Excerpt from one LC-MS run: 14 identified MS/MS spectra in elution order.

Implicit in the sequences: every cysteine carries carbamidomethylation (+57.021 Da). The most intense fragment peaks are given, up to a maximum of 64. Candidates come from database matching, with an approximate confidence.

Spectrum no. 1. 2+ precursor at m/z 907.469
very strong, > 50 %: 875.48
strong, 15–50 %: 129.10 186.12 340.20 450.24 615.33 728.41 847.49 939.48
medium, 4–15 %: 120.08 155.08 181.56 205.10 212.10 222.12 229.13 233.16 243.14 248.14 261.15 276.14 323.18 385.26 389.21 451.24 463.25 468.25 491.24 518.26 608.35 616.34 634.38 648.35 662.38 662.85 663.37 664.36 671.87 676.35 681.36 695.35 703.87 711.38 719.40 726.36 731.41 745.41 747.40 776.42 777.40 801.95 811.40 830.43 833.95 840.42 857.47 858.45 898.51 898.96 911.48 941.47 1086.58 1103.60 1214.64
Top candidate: KAGKGM[+15.9949]HGGVPGGKQFIE, 90%
Chemical formula: C79H128N24O23S; Theoretical neutral mass: 1812.9305 Da
Annotation:
  120.08 immonium F
  212.10 internal-PGG
  243.14 internal-GKG
  340.20 internal-PGGK
  385.26 b_4
  468.25 internal-PGGKQ
  518.26 y_4-18
  615.33 internal-PGGKQF
  662.38 b_7-64
  664.36 y_5
  695.35 b_15-17(2+)
  703.87 b_15(2+)
  719.40 b_8-64
  726.36 b_7
  776.42 b_9-64
  777.40 b_16(2+)
  833.95 b_17(2+)
  840.42 b_9
  858.45 y_8-17
  875.48 y_8
  898.96 parent-17(2+)
  911.48 a_10
  939.48 b_10
  1086.58 b_13-64

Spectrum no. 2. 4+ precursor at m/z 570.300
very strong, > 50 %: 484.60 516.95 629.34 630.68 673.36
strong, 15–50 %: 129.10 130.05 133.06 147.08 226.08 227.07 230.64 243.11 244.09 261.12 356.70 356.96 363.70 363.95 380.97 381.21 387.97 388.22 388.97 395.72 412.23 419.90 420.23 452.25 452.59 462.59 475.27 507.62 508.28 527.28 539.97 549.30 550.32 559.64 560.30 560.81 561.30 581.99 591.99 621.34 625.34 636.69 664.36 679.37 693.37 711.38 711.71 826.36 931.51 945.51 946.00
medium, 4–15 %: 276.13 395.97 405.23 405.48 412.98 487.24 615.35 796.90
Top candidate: RPPKPGGHHRHPPPPPFQNQ, 90%
Chemical formula: C103H152N36O24; Theoretical neutral mass: 2277.1780 Da
Annotation:
  130.05 y_1-17
  147.08 y_1
  243.11 y_2-18
  244.09 y_2-17
  261.12 y_2
  405.23 b_8-18(2+)
  419.90 b_11(3+)
  420.23 b_11(3+) iso1
  452.25 b_12(3+)
  452.59 b_12(3+) iso1
  484.60 b_13(3+)
  516.95 b_14(3+)
  549.30 b_15(3+)
  560.81 b_10(2+)
  629.34 b_11(2+)
  630.68 b_17(3+)
  673.36 b_18(3+)
  711.38 b_19(3+)
  711.71 b_19(3+) iso1
  945.51 b_17(2+)

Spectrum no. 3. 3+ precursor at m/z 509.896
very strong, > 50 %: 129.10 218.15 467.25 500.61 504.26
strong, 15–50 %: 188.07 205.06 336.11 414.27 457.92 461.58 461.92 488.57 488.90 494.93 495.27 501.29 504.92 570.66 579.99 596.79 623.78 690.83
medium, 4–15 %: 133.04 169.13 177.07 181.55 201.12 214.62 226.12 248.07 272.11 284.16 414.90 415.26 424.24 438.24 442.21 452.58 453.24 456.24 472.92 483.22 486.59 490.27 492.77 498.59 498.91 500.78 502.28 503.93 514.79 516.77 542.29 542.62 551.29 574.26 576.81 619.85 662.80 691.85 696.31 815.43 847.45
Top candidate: M[+15.9949]GMCGKSCVSPVKA, 90%
Chemical formula: C60H106N18O20S4; Theoretical neutral mass: 1526.6714 Da
Annotation:
  177.07 a_2
  201.12 y_2-17
  205.06 b_2
  218.15 y_2
  272.11 b_3-64
  336.11 b_3
  414.27 y_4
  488.57 parent-64(3+)
  488.90 parent-64(3+) iso1
  596.79 y_11(2+)
  690.83 y_13(2+)

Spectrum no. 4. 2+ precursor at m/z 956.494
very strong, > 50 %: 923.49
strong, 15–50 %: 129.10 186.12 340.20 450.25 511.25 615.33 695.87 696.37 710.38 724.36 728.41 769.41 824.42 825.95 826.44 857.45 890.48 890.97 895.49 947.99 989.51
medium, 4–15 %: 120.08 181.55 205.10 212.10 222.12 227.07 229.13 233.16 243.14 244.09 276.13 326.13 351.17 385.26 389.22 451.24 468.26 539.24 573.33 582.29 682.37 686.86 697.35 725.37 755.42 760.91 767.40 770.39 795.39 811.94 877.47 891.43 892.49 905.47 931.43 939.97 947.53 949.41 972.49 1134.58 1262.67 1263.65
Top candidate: KAGKGMHGGVPGGKQFIEN, 99%
Chemical formula: C83H134N26O24S; Theoretical neutral mass: 1910.9785 Da
Annotation:
  120.08 immonium F
  212.10 internal-PGG
  244.09 y_2-18
  326.13 internal-GMH
  340.20 internal-PGGK
  385.26 b_4
  573.33 b_6
  615.33 internal-PGGKQF
  686.86 b_15-18(2+)
  695.87 b_15(2+)
  710.38 b_7
  760.91 b_16-17(2+)
  767.40 b_8
  769.41 b_16(2+)
  824.42 b_9
  825.95 b_17(2+)
  890.48 b_18(2+)
  895.49 a_10
  905.47 b_10-18
  923.49 b_10
  947.99 parent-17(2+)
  972.49 y_9-17
  989.51 y_9
  1134.58 b_13
  1262.67 b_14

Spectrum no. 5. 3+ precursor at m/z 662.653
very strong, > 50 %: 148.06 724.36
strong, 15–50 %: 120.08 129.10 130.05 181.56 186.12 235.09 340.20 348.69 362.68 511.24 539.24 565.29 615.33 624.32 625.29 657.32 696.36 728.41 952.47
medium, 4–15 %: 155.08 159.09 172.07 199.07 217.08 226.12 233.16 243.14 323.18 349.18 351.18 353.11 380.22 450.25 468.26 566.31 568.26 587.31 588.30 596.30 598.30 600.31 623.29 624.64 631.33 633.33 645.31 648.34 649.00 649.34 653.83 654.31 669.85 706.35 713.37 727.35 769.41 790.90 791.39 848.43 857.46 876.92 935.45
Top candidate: GKGMHGGVPGGKQFIENGSE, 99%
Chemical formula: C84H132N26O28S; Theoretical neutral mass: 1984.9425 Da
Annotation:
  120.08 immonium F
  130.05 y_1-18
  148.06 y_1
  155.08 internal-PG
  172.07 internal-NG
  186.12 b_2
  217.08 y_2-18
  226.12 b_3-17
  235.09 y_2
  243.14 b_3
  340.20 internal-PGGK
  351.18 internal-HGGV
  362.68 b_8(2+)
  511.24 b_5
  568.26 b_6
  587.31 b_13-18(2+)
  596.30 b_13(2+)
  615.33 internal-PGGKQF
  623.29 y_12-17(2+)
  625.29 b_7
  669.85 b_14(2+)
  696.36 a_8
  706.35 b_8-18
  724.36 b_8
  790.90 b_16(2+)
  935.45 b_11

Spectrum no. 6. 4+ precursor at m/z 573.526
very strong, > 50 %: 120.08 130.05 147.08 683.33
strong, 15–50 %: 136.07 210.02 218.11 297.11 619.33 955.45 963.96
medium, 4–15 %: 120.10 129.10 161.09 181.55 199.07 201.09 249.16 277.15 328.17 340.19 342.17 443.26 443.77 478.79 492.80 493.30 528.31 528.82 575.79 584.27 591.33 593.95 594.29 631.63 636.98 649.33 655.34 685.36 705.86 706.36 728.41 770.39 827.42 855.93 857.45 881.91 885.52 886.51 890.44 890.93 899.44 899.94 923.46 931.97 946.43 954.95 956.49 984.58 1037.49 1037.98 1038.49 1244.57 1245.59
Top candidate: KGM[+15.9949]HGGVPGGKQFIENGSEFAQ, 98%
Chemical formula: C99H151N29O32S; Theoretical neutral mass: 2290.0801 Da
Annotation:
  120.08 immonium F
  130.05 y_1-17
  147.08 y_1
  201.09 y_2-17
  218.11 y_2
  342.17 b_7(2+)
  575.79 b_12(2+)
  584.27 b_6
  619.33 b_7-64
  649.33 b_13(2+)
  655.34 a_7
  683.33 b_7
  705.86 b_14(2+)
  706.36 b_14(2+) iso1
  770.39 b_15(2+)
  827.42 b_16(2+)
  855.93 b_17(2+)
  890.44 b_18-18(2+)
  890.93 b_18-17(2+)
  899.44 b_18(2+)
  899.94 b_18(2+) iso1
  954.95 b_19-18(2+)
  955.45 b_19-17(2+)
  963.96 b_19(2+)
  1037.49 b_20(2+)

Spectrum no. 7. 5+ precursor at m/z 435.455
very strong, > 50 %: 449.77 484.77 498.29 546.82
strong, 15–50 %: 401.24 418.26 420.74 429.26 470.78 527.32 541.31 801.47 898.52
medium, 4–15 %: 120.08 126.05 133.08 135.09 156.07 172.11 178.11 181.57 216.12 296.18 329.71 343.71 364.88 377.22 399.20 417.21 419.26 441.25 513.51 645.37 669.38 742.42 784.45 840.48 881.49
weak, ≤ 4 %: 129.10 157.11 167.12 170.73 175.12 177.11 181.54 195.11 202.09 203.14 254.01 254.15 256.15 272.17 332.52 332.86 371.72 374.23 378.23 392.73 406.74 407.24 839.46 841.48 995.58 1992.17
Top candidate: RRPYLPGQLPPPPLYRPR, 90%
Chemical formula: C102H161N31O22; Theoretical neutral mass: 2172.2432 Da
Annotation:
  157.11 b_2(2+)
  167.12 internal-PP-28
  195.11 internal-PP
  296.18 b_2-17
  343.71 b_5(2+)
  364.88 y_9(3+)
  401.24 y_6(2+)
  420.74 b_7(2+)
  441.25 y_7-17(2+)
  449.77 y_7(2+)
  484.77 b_8(2+)
  498.29 y_8(2+)
  541.31 b_9(2+)
  546.82 y_9(2+)
  669.38 b_5-17
  784.45 y_6-17
  801.47 y_6
  840.48 b_7
  881.49 y_7-17
  898.52 y_7
  995.58 y_8

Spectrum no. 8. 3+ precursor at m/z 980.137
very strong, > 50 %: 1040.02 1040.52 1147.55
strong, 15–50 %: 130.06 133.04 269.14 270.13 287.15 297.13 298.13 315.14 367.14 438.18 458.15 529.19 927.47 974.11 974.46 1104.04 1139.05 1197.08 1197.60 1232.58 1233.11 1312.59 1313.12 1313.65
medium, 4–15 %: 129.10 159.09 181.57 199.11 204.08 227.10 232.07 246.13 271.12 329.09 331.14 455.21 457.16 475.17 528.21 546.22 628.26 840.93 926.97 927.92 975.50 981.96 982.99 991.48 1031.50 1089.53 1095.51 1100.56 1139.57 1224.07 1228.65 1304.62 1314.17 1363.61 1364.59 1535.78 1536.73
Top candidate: QWCAVSQPEATKCFQWQRNMRKV, 90%
Chemical formula: C127H196N40O35S3; Theoretical neutral mass: 2937.3949 Da
Annotation:
  133.04 immonium C(cam)
  159.09 immonium W
  199.11 internal-PE-28
  204.08 internal-CA-28
  227.10 internal-PE
  232.07 internal-CA
  287.15 a_2
  297.13 b_2-18
  315.14 b_2
  331.14 internal-CAV
  457.16 b_3-18
  458.15 b_3-17
  475.17 b_3
  528.21 b_4-18
  529.19 b_4-17
  546.22 b_4
  628.26 b_5-17
  840.93 y_12(2+)
  926.97 y_14(2+)
  927.47 y_14(2+) iso1
  974.11 parent-18(3+)
  974.46 parent-17(3+)
  982.99 y_15-17(2+)
  991.48 y_15(2+)
  1031.50 y_16-17(2+)
  1040.02 y_16(2+)
  1040.52 y_16(2+) iso1
  1095.51 y_17-17(2+)
  1100.56 y_8-17
  1104.04 y_17(2+)
  1139.05 y_18-17(2+)
  1147.55 y_18(2+)
  1197.08 y_19(2+)
  1228.65 y_9-17

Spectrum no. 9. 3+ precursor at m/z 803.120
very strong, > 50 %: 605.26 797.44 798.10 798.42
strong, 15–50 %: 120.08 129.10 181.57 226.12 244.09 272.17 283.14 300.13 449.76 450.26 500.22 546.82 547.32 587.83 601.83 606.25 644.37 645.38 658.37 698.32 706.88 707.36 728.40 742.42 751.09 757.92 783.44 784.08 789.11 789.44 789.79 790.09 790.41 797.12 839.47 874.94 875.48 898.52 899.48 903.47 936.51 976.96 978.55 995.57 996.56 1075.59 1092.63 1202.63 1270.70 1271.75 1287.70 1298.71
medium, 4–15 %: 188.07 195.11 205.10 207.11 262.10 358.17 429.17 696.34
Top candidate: FSRRPYLPGQLPPPPLYRPR, 90%
Chemical formula: C114H175N33O25; Theoretical neutral mass: 2406.3437 Da
Annotation:
  120.08 immonium F
  207.11 a_2
  272.17 y_2
  283.14 internal-PGQ
  449.76 y_7(2+)
  546.82 y_9(2+)
  547.32 b_4
  601.83 b_10(2+)
  644.37 b_5
  658.37 b_11(2+)
  706.88 b_12(2+)
  790.41 b_6-17
  797.12 parent-18(3+)
  797.44 parent-17(3+)
  898.52 y_7
  903.47 b_7-17
  978.55 y_8-17
  995.57 y_8
  1075.59 y_9-17
  1092.63 y_9
  1202.63 b_10
  1298.71 b_11-17

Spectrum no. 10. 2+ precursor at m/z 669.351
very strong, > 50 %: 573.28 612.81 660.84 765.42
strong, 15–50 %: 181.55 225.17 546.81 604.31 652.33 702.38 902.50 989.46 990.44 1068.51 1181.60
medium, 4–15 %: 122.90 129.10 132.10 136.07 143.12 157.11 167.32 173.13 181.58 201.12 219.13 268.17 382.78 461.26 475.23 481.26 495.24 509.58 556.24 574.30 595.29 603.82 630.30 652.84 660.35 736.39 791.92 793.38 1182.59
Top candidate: RLGMDGYRGISL, 99%
Chemical formula: C57H96N18O17S; Theoretical neutral mass: 1336.6922 Da
Annotation:
  132.10 y_1
  136.07 immonium Y
  201.12 y_2-18
  219.13 y_2
  475.23 b_8(2+)
  495.24 b_9-17(2+)
  573.28 b_5
  595.29 b_11-17(2+)
  630.30 b_6
  660.35 parent-18(2+)
  660.84 parent-17(2+)
  765.42 y_7
  793.38 b_7
  989.46 b_9-17
  1068.51 y_10
  1181.60 y_11

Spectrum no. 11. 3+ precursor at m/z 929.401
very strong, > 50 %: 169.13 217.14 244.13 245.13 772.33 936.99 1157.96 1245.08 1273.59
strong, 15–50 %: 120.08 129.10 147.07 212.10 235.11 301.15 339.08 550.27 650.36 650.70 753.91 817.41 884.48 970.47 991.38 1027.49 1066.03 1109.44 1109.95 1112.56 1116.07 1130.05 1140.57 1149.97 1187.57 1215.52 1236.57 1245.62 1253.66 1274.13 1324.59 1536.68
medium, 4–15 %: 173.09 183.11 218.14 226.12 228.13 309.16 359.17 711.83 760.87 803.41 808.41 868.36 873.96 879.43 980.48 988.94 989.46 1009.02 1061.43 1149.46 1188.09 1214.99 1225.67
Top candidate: LMLNPPNFCEMDGQCKRDLKCC, 90%
Chemical formula: C113H184N34O36S6; Theoretical neutral mass: 2785.1937 Da
Annotation:
  120.08 immonium F
  217.14 a_2
  245.13 b_2
  309.16 internal-NPP
  339.08 y_2
  359.17 internal-MLN
  1109.44 y_17(2+)
  1149.46 y_18-17(2+)
  1157.96 y_18(2+)
  1214.99 y_19(2+)
  1324.59 y_10

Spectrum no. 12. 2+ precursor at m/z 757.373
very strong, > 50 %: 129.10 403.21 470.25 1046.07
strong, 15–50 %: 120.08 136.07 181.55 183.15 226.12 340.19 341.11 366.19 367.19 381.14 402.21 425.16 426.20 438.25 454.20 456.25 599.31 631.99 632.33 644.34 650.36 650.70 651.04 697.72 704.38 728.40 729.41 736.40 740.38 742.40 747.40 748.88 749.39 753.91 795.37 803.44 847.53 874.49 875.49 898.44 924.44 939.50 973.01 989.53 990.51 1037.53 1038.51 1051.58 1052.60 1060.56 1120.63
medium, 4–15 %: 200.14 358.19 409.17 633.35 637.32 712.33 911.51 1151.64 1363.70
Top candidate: [-17.0265]-QDNIADAVACAKRV, 90%
Chemical formula: C62H104N20O22S; Theoretical neutral mass: 1512.7355 Da
Annotation:
  341.11 b_3
  426.20 a_4
  454.20 b_4
  633.35 y_5
  644.34 y_12(2+)
  704.38 y_6
  803.44 y_7
  874.49 y_8
  989.53 y_9
  1060.56 y_10

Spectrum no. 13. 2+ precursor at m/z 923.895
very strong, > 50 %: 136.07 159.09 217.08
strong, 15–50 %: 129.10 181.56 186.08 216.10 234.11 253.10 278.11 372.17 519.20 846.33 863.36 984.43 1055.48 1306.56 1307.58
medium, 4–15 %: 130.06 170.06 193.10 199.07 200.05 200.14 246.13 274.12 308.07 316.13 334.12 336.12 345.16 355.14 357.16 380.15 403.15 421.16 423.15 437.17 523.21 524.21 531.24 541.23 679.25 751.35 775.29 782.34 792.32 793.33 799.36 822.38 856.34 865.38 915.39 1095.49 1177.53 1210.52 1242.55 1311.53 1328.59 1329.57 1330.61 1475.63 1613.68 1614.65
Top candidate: ANWM[+15.9949]CLAKWESGYNT, 99%
Chemical formula: C81H115N21O25S2; Theoretical neutral mass: 1845.7814 Da
Annotation:
  136.07 immonium Y
  159.09 immonium W
  186.08 b_2
  200.14 internal-AK
  216.10 y_2-18
  217.08 y_2-17
  234.11 y_2
  278.11 internal-YN
  316.13 internal-WE
  334.12 internal-WM[+15.9949]
  345.16 internal-CLA
  355.14 b_3-17
  372.17 b_3
  380.15 y_3-17
  421.16 internal-M[+15.9949]CL
  437.17 y_4-17
  519.20 b_4
  523.21 y_5-18
  524.21 y_5-17
  541.23 y_5
  679.25 b_5
  775.29 b_6-17
  792.32 b_6
  846.33 b_7-17
  856.34 y_7
  863.36 b_7
  915.39 parent-17(2+)
  984.43 y_8
  1055.48 y_9
  1177.53 b_9
  1306.56 b_10
  1328.59 y_11
  1475.63 y_12
  1613.68 b_13

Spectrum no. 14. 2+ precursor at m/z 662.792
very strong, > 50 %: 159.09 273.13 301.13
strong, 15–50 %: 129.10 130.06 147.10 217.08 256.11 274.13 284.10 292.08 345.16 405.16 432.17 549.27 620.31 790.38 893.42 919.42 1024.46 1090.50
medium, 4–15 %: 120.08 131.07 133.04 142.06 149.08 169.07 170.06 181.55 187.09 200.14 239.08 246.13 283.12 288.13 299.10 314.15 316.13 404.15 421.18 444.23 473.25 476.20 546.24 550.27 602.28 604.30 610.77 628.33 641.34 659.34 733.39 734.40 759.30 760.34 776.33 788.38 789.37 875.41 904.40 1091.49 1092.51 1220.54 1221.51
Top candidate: NWMCLAKWES, 99%
Chemical formula: C59H85N15O16S2; Theoretical neutral mass: 1323.5740 Da
Annotation:
  133.04 immonium C(cam)
  159.09 immonium W
  200.14 internal-AK
  217.08 y_2-18
  273.13 a_2
  283.12 b_2-18
  284.10 b_2-17
  288.13 internal-WE-28
  292.08 internal-MC
  301.13 b_2
  316.13 internal-WE
  345.16 internal-CLA
  405.16 internal-MCL
  421.18 y_3
  432.17 b_3
  444.23 internal-KWE
  473.25 internal-CLAK
  476.20 internal-MCLA
  549.27 y_4
  620.31 y_5
  733.39 y_6
  759.30 b_6-17
  776.33 b_6
  875.41 y_7-18
  893.42 y_7
  1024.46 y_8
  1090.50 b_8

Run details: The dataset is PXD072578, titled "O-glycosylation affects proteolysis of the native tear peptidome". Origin (species): Homo sapiens. Endogenous (native) tear fluid peptides were profiled to characterise circulating O-glycopeptides and how O-glycan proximity affects proteolytic cleavage. Tear fluid from two individual donors and one pooled sample was analysed label-free without enzymatic digestion. Conditions of this sample: material: tear fluid; extract: endogenous peptides (10 kDa filtrate). Keep in mind that nobody digested this sample with a protease before measuring it. Which instrument and fragmentation? Orbitrap Eclipse and HCD.